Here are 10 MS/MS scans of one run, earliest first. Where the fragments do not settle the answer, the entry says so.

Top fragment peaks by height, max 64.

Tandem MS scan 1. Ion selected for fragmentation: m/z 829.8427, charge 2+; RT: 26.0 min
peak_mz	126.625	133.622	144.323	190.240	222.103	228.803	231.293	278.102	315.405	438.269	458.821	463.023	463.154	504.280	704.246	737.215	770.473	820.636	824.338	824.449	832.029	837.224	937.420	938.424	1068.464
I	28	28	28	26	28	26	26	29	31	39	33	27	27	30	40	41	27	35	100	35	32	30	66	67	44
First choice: ATGC[+57.0215]NSMIC[+57.0215]C[+57.0215]GTAQK, probability 90%
Chemical formula: C62H107N21O24S4 | Cleavages seen: 4 of 14 | Stretches of unproven order: A1-S6, G11-K15
Fragment annotation:
y7 824.338
y8 iso1 938.424
y8 937.420
y9 1068.464
b7-H2O 704.246
y5 504.280

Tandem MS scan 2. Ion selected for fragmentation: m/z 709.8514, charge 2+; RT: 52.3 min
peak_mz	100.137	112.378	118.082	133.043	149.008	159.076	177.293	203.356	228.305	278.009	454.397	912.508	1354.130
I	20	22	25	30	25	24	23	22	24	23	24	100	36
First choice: ASSTC[+57.0215]PINLDNVK, probability 60% or something else, probability 40%
Fragment annotation:
y8 912.508
immonium C(cam) 133.043
b2 159.076

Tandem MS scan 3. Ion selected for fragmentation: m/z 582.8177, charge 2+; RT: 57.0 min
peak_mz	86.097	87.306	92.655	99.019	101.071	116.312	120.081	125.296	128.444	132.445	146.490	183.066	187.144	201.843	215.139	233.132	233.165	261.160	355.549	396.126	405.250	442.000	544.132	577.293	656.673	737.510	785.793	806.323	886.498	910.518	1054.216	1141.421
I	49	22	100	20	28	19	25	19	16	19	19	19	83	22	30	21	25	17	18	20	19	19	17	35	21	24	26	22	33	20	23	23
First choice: TIM[+15.9949]LLGATGSGK, probability 60% or something else, probability 40%
Fragment annotation:
a2 187.144
immonium L/I 86.097
y7 577.293
y10-CH4SO 886.498
b2 215.139

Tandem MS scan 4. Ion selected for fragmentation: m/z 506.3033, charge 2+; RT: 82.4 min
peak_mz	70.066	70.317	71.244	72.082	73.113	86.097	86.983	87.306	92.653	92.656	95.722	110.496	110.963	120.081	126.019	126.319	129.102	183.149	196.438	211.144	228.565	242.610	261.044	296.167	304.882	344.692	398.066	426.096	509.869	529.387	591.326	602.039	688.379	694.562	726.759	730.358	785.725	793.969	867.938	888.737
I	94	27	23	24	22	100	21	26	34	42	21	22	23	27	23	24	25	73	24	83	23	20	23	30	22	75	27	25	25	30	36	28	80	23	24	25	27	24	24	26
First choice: LPIPPAFTR, probability 90%
Chemical formula: C49H78N12O11 | Cleavages seen: 3 of 8 | Stretches of unproven order: L1-P2, P5-R9
Fragment annotation:
immonium L/I 86.097
immonium P 70.066
b2 211.144
y6 688.379
y6²⁺ 344.692
a2 183.149
y5 591.326
y5²⁺ 296.167
immonium F 120.081

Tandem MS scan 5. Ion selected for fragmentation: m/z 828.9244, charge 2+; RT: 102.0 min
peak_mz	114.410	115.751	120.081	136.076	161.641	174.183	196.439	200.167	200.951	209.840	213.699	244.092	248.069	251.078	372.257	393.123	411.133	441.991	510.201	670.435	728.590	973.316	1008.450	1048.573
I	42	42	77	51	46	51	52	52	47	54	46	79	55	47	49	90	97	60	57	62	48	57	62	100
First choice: C[+57.0215]SYVVTNGLGVNVFK, probability 90%
Chemical formula: C74H117N19O22S | Cleavages seen: 4 of 14 | Stretches of unproven order: C1-S2, T6-K15
Fragment annotation:
y10 1048.573
b3 411.133
b3-H2O 393.123
immonium F 120.081
b4 510.201
b2 248.069
immonium Y 136.076

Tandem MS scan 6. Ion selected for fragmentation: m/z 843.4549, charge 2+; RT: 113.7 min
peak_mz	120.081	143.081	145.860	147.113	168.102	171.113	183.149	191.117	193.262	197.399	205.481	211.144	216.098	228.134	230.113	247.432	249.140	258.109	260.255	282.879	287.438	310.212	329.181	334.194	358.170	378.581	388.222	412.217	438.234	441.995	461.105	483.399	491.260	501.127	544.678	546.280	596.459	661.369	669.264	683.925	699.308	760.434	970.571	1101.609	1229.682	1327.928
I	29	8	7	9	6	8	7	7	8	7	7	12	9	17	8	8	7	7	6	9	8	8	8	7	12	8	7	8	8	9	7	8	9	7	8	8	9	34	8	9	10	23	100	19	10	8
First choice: LNTGAQMPIVGLGTWK, probability 99%
Chemical formula: C76H124N20O21S | Cleavages seen: 8 of 15 | Stretches of unproven order: L1-N2, G4-Q6, P8-I9, G11-L12, G13-W15
Fragment annotation:
y9 970.571
y6 661.369
y7 760.434
y10 1101.609
b2 228.134
internal-PI 211.144
internal-TGAQ 358.170
b7-NH3 699.308
y1 147.113
y4 491.260
internal-NT 216.098
b3 329.181
internal-TGA 230.113
internal-GL 171.113
internal-PIV 310.212
internal-PI-CO 183.149

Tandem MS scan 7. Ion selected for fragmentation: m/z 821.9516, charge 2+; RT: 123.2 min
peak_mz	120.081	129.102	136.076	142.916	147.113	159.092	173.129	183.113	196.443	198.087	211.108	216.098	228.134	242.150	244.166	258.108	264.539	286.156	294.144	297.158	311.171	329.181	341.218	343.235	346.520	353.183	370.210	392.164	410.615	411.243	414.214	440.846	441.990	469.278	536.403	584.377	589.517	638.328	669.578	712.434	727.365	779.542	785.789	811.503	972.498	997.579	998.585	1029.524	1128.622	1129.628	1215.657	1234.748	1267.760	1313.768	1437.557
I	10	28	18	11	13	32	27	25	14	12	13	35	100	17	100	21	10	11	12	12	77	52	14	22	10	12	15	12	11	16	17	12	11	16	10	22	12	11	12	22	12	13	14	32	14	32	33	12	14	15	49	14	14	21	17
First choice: LNTVSMWVQLQVPK, probability 99%
Chemical formula: C75H123N19O20S | Cleavages seen: 11 of 13 | Stretches of unproven order: L1-N2, L10-Q11
Fragment annotation:
y2 244.166
b2 228.134
b3-H2O 311.171
b3 329.181
y10 1215.657
internal-NT 216.098
y8 iso1 998.585
y7 811.503
y8 997.579
immonium W 159.092
y1-H2O 129.102
y3 343.235
y5 584.377
y6 712.434
internal-QL 242.150
internal-WVQ 414.214
internal-VQLQ 469.278
internal-QLQ 370.210
y9 iso1 1129.628
internal-VQL 341.218
y9 1128.622
y1 147.113
b2-NH3 211.108
internal-NT-H2O 198.087
internal-WV 286.156

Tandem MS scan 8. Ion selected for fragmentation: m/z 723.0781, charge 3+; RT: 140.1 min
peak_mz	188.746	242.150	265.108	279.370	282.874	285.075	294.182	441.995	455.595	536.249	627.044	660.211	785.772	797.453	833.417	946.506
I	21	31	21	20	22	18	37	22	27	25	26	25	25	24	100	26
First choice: LQGLNLSAPLTILPTVTC[+57.0215]QK, probability 90%
Chemical formula: C96H167N25O29S | Cleavages seen: 5 of 19 | Stretches of unproven order: L1-Q2, G3-A8, P9-I12, P14-V16, T17-K20
Fragment annotation:
y7 833.417
b2 242.150
y8 946.506
y4 536.249
b8 797.453

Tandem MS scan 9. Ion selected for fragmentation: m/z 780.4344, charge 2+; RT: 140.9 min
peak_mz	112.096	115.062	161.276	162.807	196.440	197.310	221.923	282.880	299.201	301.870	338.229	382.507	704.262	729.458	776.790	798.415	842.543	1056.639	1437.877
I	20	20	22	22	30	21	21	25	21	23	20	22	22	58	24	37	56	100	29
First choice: ESTSVDVLLTNLIR, probability 60% or something else, probability 40%
Fragment annotation:
y9 1056.639
y6 729.458
y7 842.543

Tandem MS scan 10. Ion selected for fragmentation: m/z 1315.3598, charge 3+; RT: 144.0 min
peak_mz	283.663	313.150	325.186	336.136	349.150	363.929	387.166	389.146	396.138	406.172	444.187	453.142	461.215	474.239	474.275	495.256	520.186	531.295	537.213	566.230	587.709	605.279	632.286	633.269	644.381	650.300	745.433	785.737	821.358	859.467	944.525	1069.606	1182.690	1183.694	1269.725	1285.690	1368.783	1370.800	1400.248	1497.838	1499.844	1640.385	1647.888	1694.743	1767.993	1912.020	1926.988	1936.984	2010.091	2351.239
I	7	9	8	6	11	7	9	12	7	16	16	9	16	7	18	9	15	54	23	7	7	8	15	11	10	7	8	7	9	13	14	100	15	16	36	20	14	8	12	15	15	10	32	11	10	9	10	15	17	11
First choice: NSFGMIPTSPLPIHTPLMPSQSIEVSLPINTIGPVMK, probability 90%
Chemical formula: C178H291N43O51S3 | Cleavages seen: 17 of 36 | Stretches of unproven order: N1-F3, P7-L11, P12-T15, P16-M18, P19-I23, P28-I29, P34-K37
Fragment annotation:
y10 1069.606
y5 531.295
y12 1269.725
y31²⁺ 1647.888
b5 537.213
y4 474.275
y19 2010.091
y11 iso1 1183.694
internal-MPSQ 444.187
b4 406.172
b6-H2O 632.286
y14 1497.838
y11 1182.690
b5-NH3 520.186
y13 1368.783
y8 859.467
y26²⁺ 1400.248
b4-NH3 389.146
y22 2351.239
b6-NH3 633.269
b3 349.150
y6 644.381
internal-PSQ 313.150
internal-PIN 325.186
y7 745.433
b6 650.300
internal-FGM 336.136

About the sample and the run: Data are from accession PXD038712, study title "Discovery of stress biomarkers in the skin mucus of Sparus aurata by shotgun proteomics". The sample material stems from Sparus aurata. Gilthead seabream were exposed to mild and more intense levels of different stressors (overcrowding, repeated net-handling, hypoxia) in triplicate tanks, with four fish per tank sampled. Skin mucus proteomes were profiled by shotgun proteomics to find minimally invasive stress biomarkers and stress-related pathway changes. The sample: material: skin mucus; treatment: hypoxia. Peptides were generated by digestion with trypsin. Run on Q Exactive.